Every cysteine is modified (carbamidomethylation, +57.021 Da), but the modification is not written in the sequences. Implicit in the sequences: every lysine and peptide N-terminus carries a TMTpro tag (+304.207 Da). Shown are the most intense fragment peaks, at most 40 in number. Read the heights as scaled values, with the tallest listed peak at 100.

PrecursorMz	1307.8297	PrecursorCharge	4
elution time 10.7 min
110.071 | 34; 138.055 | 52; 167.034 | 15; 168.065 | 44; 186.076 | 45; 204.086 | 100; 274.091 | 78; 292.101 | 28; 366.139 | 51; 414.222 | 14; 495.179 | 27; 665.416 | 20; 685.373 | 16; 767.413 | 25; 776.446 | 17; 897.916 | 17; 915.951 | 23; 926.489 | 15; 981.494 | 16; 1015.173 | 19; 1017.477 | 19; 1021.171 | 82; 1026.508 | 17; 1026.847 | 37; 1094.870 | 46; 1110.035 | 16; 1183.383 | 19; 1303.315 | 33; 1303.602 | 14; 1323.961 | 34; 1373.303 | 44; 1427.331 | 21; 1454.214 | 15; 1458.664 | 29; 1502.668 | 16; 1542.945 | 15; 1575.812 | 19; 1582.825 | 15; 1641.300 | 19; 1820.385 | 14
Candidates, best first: no reliable match

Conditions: Organism: Homo sapiens. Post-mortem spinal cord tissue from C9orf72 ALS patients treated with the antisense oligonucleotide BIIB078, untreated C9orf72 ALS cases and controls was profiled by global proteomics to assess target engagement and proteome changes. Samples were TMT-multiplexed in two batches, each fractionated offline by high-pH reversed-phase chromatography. Proteolysis was carried out with trypsin. Measured on Orbitrap Astral (HCD).